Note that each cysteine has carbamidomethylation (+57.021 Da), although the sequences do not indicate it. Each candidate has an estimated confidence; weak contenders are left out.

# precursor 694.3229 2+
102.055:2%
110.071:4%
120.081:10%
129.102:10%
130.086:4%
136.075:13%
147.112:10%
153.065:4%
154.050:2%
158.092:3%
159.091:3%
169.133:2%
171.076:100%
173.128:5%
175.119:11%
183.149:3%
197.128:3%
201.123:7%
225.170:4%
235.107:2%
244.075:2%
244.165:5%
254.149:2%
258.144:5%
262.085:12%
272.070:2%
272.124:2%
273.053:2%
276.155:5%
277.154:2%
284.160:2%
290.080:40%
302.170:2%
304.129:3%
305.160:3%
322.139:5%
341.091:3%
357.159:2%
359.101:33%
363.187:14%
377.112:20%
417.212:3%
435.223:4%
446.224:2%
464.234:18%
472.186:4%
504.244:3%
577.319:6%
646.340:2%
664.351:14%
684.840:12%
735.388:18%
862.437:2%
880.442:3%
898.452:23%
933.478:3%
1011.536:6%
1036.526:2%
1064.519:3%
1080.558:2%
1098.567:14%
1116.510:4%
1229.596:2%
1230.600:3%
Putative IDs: {"[Carbamyl]-DMSLYASLTSEK": 0.99}
PTMs: carbamylation on the N-terminus | Molecular formula: C58H94N14O23S | Precursor mass error: -1.8 ppm | Cleavages seen: 11 of 11 | Source protein: Microtubule-associated protein 1B (MAP1B, P46821) | Protein positions: 1758-1769 | Taxon: Homo sapiens | Observed mass: 1386.631 Da | Order taken from the database: none
Matched peaks: 102.055 [imm. E]; 129.102 [y1-H2O]; 130.086 [y1-NH3]; 136.075 [imm. Y]; 147.112 [y1]; 173.128 [int SL-CO]; 201.123 [int SL]; 235.107 [int YA]; 258.144 [y2-H2O]; 262.085 [a2]; 272.070 [b2-H2O]; 276.155 [y2]; 277.154 [int LY]; 284.160 [int SLT-H2O]; 290.080 [b2]; 302.170 [int SLT]; 304.129 [int YAS-H2O]; 322.139 [int YAS]; 359.101 [b3-H2O]; 363.187 [y3]; 377.112 [b3]; 435.223 [int SLYA]; 446.224 [y4-H2O]; 464.234 [y4]; 472.186 [b4-H2O]; 577.319 [y5]; 646.340 [y6-H2O]; 664.351 [y6]; 735.388 [y7]; 880.442 [y8-H2O]; 898.452 [y8]; 1011.536 [y9]; 1080.558 [y10-H2O]; 1098.567 [y10]; 1229.596 [y11]; 1230.600 [y11 isotope]

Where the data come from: The specimen is from Homo sapiens. Experimental condition: clinical group: histologically normal; time: fetal; material: brain; extract: SDS-PAGE gel protein fractionation; method: gel fractionation, LTQ Orbitrap Velos; fraction: 04. Protease for the digest: trypsin. For these spectra the fragmentation method was HCD.